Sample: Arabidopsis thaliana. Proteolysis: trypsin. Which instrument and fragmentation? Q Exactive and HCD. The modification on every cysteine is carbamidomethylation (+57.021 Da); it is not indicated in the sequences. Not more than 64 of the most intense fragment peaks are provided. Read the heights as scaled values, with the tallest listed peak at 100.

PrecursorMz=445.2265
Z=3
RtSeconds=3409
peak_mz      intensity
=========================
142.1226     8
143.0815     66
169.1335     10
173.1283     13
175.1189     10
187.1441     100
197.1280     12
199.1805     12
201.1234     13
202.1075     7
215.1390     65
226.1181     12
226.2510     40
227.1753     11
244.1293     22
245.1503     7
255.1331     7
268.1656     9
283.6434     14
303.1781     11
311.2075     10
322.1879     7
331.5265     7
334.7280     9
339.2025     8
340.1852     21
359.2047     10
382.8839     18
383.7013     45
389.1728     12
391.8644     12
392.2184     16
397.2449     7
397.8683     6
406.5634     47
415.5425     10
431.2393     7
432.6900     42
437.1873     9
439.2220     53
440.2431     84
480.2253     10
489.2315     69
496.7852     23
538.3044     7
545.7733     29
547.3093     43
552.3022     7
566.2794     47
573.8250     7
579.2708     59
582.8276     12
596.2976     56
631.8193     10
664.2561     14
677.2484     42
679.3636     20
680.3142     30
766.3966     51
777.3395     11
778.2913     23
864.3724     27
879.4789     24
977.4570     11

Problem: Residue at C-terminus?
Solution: Arginine, symbol R.

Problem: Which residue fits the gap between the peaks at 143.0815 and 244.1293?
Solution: Observed difference: 101.0478. Matching residue: threonine (T). Residue mass: 101.0477.

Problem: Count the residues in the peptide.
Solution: 12 amino acid residues.

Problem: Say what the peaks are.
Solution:
ion	m/z
b2	143.0815
int LS-28	173.1283
y1	175.1189
int TL-28	187.1441
int TL-18	197.1280
int LL-28	199.1805
int LS	201.1234
int TL	215.1390
b3-18	226.1181
int LL	227.1753
b3	244.1293
y4-98^2	255.1331
y5-98^2	283.6434
y2	303.1781
b4-18	339.2025
y6-98^2	340.1852
y7-98^2	383.7013
y6^2	389.1728
y10^3	397.8683
y7^2	432.6900
prec-18^3	439.2220
y8-18^2	480.2253
y8^2	489.2315
y9-98^2	496.7852
y9^2	545.7733
y10-98^2	547.3093
y5-98	566.2794
y11-98^2	582.8276
y10^2	596.2976
y11^2	631.8193
y5	664.2561
y6-98	679.3636
y7-98	766.3966
y6	777.3395
y7	864.3724
y8-98	879.4789
y8	977.4570

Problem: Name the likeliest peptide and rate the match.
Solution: {"AATLLSLGS[+79.9663]HQR": "99%"}